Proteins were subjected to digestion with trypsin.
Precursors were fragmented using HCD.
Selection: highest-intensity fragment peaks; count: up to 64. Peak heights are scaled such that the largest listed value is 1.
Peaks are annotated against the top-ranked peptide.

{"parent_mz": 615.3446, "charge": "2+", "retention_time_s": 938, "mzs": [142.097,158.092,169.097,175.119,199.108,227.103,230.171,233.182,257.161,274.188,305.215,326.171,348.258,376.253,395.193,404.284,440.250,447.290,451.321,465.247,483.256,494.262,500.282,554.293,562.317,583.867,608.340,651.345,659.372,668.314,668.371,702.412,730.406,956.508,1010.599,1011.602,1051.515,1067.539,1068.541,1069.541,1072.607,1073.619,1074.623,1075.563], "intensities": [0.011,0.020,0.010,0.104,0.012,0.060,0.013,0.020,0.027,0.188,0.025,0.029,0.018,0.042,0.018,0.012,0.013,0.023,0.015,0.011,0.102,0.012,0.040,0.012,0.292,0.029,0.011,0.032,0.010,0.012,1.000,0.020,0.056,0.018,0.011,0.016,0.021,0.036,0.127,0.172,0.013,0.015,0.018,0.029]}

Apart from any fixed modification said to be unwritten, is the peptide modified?
Yes, it carries a TMTpro tag on the N-terminus.

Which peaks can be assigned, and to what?
y1 175.12
y2 274.19
y4 500.28
y6 668.37
b1 376.25
b2 447.29
b3 562.32
b4 659.37
b5 730.41
b7 956.51
y1-NH3 158.09
y2-NH3 257.16
y4-NH3 483.26
y5-NH3 554.29
y6-NH3 651.35
a1 348.26
a5 702.41
int(PA) 169.10
int(PE-CO) 199.11
int(PE) 227.10
int(PEV) 326.17
int(PAPE) 395.19
int(PAPEV) 494.26
intact tag 305.22

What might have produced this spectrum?
[TMTpro]-AADPAPEVR
Est. probability: 99%
Could also be: n/a

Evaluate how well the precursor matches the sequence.
The theoretical m/z is 615.3441, which gives an error of +0.8 ppm.

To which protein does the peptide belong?
Mitotic interactor and substrate of PLK1 (MISP, Q8IVT2), residues 407 to 415.

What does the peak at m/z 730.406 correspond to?
The signal at m/z 730.406 corresponds to b5, namely the first 5 residues (AADPA), charge 1+.

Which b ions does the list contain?
b1, b2, b3, b4, b5 and b7.